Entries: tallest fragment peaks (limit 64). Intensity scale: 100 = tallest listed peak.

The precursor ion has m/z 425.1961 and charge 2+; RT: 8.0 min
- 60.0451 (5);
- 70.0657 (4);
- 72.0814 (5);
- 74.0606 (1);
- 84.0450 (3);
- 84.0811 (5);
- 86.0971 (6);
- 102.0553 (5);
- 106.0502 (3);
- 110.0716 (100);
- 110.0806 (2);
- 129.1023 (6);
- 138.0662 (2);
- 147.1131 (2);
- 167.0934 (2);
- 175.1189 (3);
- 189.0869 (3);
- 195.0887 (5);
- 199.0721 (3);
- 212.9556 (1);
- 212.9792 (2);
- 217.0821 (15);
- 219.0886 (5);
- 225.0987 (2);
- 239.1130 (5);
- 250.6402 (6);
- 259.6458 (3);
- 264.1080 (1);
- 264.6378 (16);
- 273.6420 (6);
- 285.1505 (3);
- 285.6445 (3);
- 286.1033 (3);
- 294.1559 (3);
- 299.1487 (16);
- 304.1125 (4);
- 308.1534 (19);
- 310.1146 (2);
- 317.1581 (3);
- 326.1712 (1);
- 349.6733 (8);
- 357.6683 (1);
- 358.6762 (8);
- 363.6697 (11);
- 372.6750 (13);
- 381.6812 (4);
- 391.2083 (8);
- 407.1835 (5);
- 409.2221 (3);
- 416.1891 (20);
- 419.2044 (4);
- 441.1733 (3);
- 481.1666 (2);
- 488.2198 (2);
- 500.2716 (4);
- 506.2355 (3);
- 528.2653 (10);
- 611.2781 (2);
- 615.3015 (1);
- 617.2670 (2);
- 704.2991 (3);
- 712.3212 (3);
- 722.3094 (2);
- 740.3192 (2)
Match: TDSFSHR - 45%
Measured neutral mass: 848.378 Da
Peak identities: 60.0451 (imm. S), 74.0606 (a1+), 110.0716 (imm. H), 175.1189 (y1+), 189.0869 (a2+), 199.0721 (b2-H2O+), 217.0821 (b2+), 225.0987 (SH internal), 264.6378 (y4-H2O++), 273.6420 (y4++), 286.1033 (b3-H2O+), 304.1125 (b3+), 308.1534 (y5-H2O++), 317.1581 (y5++), 416.1891 (prec-H2O++), 528.2653 (y4-H2O+), 615.3015 (y5-H2O+)

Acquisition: Sample species: Bos taurus. Sample details: strain: German Holstein; material: kidney cortex and medulla; medium: total mixed ration, 15% crude protein. The digest was prepared with trypsin. Data acquired on Q Exactive HF.